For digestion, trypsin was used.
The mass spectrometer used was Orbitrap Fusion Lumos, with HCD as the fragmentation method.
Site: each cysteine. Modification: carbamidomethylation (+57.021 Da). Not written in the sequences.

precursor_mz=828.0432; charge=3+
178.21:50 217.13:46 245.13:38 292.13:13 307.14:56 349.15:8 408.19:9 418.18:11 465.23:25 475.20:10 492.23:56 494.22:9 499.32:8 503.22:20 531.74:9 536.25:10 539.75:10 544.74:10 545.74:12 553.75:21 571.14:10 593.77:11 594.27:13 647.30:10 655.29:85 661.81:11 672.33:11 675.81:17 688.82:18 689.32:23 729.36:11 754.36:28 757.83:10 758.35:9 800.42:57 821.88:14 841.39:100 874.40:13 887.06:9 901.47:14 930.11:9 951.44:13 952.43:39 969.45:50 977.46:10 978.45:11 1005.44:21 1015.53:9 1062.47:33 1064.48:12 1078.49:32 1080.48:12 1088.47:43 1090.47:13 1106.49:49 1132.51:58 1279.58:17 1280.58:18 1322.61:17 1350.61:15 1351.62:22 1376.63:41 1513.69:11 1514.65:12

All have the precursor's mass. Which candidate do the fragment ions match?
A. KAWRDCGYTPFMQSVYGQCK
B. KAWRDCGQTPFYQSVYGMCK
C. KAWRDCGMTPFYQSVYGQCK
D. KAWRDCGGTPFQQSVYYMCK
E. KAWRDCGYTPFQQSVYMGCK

Pick C, KAWRDCGMTPFYQSVYGQCK. Ion matches (b and y): 9 for A, 3 for B, 18 for C, 5 for D and 3 for E.

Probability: 99%
Ions assigned:
307.14 → y2
492.23 → y4
655.29 → y5
754.36 → y6
841.39 → y7
969.45 → y8
1132.51 → y9
1279.58 → y10
1376.63 → y11
688.82 → y11^2
874.40 → b7
1005.44 → b8
503.22 → b8^2
1106.49 → b9
553.75 → b9^2
1350.61 → b11
675.81 → b11^2
1513.69 → b12
418.18 → y3-NH3
475.20 → y4-NH3
951.44 → y8-H2O
952.43 → y8-NH3
494.22 → b8-H2O^2
544.74 → b9-H2O^2
1078.49 → a9
1322.61 → a11
217.13 → int(PF-CO)
245.13 → int(PF)
292.13 → int(YQ)
349.15 → int(YGQ)
408.19 → int(PFY)
536.25 → int(PFYQ)
689.32 → y11^2 isotope
1280.58 → y10 isotope
1351.62 → b11 isotope